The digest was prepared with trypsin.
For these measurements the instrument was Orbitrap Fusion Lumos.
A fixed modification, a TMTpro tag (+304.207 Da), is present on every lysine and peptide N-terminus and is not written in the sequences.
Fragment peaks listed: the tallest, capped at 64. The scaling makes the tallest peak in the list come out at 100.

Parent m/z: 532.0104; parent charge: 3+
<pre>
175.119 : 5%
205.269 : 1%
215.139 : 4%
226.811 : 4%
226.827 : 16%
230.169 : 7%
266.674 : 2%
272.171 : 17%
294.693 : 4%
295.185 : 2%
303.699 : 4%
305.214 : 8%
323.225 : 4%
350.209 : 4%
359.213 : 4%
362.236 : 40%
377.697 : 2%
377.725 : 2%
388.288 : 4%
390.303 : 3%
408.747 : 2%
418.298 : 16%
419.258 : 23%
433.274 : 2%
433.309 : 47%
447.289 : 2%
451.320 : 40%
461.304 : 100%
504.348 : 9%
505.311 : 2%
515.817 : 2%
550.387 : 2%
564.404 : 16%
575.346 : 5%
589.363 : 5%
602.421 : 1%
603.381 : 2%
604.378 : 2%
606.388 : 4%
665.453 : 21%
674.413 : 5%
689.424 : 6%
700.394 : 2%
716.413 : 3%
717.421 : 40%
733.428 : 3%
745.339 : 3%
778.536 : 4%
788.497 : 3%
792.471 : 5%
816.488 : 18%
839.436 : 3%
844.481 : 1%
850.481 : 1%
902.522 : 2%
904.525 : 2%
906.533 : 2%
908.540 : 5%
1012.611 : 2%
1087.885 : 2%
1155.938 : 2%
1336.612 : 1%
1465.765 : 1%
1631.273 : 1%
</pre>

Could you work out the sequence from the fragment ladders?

The precursor sits at m/z 532.0104 with charge 3+, so the neutral mass is 1593.009 Da.

y ladder, starting at 19.018 for water plus a proton, read from the C-terminus:
y1 451.320: +432.302 = K(+304.21)
y2 564.404: +113.084 = L/I
y3 665.453: +101.049 = T
y4 778.536: +113.083 = L/I
How far from the last y ion to MH+? 815.48 = an open gap

b fragments, read from the N-terminus, starting with one proton (1.007):
b1 418.298: +417.291 = L/I with the terminal +304.21
b3 589.363: +171.065 = perhaps G + N (order unknown)
b4 717.421: +128.058 = Q
b5 816.488: +99.067 = V

Result: L(171.065 Da)QVLTLK, incomplete where a mass is shown. Each L may be isoleucine.

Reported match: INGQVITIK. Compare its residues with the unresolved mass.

- NG: calculated 171.064, observed 171.065
Calculated mass 1593.011 Da; observed 1593.009 Da.

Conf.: 99%
Fragment matches: y1 at 451.320; y2 at 564.404; y3 at 665.453; y4 at 778.536; b1 at 418.298; b3 at 589.363; b4 at 717.421; b5 at 816.488; y1-H2O at 433.309; b4-NH3 at 700.394; b7-H2O at 1012.611; a1 at 390.303; a2 at 504.348; a4 at 689.424; a5 at 788.497; whole tag at 305.214